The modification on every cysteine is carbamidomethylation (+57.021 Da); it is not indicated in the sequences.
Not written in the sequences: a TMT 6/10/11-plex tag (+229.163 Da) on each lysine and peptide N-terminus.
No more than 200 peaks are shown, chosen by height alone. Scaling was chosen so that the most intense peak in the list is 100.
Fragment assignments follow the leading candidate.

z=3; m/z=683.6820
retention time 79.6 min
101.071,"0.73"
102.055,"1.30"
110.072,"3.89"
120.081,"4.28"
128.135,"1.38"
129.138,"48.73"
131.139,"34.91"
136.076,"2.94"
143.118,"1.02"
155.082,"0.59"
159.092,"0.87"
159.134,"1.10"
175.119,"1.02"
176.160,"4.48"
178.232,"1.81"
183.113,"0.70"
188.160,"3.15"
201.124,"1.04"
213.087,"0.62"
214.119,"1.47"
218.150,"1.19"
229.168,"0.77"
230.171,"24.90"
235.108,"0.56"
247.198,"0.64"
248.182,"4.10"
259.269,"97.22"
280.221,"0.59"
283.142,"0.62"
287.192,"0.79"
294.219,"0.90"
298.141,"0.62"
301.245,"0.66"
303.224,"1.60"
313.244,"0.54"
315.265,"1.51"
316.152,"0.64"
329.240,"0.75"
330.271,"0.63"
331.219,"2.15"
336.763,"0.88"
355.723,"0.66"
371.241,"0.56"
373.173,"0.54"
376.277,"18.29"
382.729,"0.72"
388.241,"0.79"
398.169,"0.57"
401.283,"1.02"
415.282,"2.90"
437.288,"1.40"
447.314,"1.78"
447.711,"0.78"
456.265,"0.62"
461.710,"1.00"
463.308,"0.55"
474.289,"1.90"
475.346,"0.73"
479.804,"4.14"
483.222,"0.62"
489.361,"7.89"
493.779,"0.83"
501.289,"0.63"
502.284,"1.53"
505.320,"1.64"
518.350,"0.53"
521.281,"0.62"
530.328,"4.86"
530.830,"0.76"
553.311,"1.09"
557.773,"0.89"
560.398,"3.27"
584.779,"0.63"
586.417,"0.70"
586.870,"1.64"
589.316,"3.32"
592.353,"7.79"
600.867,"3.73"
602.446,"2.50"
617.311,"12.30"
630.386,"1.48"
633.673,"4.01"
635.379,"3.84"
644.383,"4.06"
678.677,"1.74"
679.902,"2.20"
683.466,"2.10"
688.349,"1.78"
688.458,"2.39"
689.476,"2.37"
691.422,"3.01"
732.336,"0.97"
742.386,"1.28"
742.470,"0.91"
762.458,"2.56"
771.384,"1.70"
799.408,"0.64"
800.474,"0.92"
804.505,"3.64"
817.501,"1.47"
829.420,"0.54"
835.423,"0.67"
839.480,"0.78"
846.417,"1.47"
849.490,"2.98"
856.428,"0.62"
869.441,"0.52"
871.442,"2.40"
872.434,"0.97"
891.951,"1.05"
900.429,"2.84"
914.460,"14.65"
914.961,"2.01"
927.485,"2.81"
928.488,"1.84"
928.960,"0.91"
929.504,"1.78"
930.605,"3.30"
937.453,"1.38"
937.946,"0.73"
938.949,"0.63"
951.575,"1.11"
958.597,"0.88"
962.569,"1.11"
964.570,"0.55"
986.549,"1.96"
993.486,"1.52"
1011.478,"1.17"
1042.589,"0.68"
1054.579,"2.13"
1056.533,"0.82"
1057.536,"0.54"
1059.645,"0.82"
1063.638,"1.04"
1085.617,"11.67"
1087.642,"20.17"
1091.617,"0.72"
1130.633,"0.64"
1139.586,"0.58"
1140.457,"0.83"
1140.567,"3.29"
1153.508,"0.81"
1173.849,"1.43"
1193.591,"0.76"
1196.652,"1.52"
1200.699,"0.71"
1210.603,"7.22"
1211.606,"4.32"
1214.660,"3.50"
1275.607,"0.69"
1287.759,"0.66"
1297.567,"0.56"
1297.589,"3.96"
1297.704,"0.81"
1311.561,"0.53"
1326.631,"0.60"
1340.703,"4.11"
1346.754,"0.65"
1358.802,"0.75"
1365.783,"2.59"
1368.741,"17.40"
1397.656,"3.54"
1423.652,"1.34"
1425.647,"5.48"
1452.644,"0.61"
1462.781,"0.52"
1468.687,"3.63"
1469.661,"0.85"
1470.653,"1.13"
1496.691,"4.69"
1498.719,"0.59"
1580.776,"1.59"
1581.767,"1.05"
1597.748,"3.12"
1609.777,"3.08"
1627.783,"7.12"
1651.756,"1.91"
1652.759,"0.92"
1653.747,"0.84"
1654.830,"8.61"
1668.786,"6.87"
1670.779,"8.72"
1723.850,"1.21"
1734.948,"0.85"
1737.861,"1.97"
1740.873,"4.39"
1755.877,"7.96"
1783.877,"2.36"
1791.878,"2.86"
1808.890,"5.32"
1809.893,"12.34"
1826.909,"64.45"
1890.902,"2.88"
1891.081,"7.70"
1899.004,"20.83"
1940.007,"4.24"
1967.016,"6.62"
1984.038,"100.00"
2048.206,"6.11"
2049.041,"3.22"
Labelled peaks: 376.277 [y1 +K]; 489.361 [y2 +L]; 560.398 [y3 +A]; 688.458 [y4 +Q]; 839.480 [y5 +E[+21.9819]]; 986.549 [y6 +F]; 493.779 [y6++]; 1085.617 [y7 +V]; 1214.660 [y8 +E]; 331.219 [b1 +T]; 388.241 [b2 +G]; 502.284 [b3 +N]; 617.311 [b4 +D]; 688.349 [b5 +A]; 1196.652 [y8-H2O]; 1297.704 [y9-CH4SO]; 1368.741 [y10-CH4SO]; 1654.830 [y13-CH4SO]; 771.384 [b6-CH4SO]; 900.429 [b7-CH4SO]; 1297.589 [b10-CH4SO]; 1425.647 [b11-CH4SO]; 1496.691 [b12-CH4SO]; 1609.777 [b13-CH4SO]; 303.224 [a1]; 474.289 [a3]; 589.316 [a4]; 2049.041 [parent]; 101.071 [Q immonium]; 102.055 [E immonium]; 120.081 [F immonium]; 230.171 [whole tag]; 128.135 [reporter ion]; 129.138 [reporter ion]; 131.139 [reporter ion]
Peptide matches:
- TGNDAM[+15.9949]EVFEQALK plus a sodium ion in place of a proton (+21.982 Da), site not determined: 0.40
Observed mass: 2048.024 Da

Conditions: Taxon: Bacillus subtilis PY79. Sample details: strain: PY79; material: mature spores; extract: high pH reversed-phase peptide fraction; fraction: 3. Digest: trypsin. Tandem mass spectra were obtained on Orbitrap Fusion.